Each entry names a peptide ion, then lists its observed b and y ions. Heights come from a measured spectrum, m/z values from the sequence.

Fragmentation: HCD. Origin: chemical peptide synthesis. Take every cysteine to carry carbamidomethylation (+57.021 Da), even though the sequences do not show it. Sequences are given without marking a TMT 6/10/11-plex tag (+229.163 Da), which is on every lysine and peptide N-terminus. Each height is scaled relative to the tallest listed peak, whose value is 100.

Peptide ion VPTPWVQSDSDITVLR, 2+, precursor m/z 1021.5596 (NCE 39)
<pre>
* 175.119;32 y1
* 288.203;4 y2
* 329.239;100 b1
* 387.271;4 y3
* 426.291;6 b2
* 488.319;6 y4
* 527.339;16 b3
* 601.403;47 y5
* 716.430;3 y6
* 758.394;5 y13²⁺
* 803.462;34 y7
* 808.918;2 y14²⁺
* 810.471;7 b5
* 857.444;2 y15²⁺
* 909.540;5 b6
* 918.489;4 y8
* 1005.521;13 y9
* 1037.598;2 b7
* 1133.580;15 y10
* 1232.648;13 y11
* 1239.657;3 b9
* 1418.727;3 y12
* 1441.716;3 b11
* 1515.780;11 y13
* 1616.828;1 y14
* 1713.881;24 y15
</pre>

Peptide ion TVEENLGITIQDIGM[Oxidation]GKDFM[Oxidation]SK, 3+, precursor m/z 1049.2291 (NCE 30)
<pre>
* 376.276;67 y1
* 757.412;33 y4
* 802.414;100 b5
* 915.498;33 b6
* 972.520;33 b7
* 1085.604;67 b8
* 1542.821;33 b12
</pre>

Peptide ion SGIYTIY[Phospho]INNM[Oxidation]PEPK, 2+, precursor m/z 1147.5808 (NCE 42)
<pre>
* 317.202;18 b1
* 374.224;34 b2
* 376.276;22 y1
* 473.328;100 y2
* 487.308;42 b3
* 602.371;3 y3
* 650.371;30 b4
* 699.424;23 y4
* 751.419;33 b5
* 864.503;19 b6
* 1107.532;10 b7
</pre>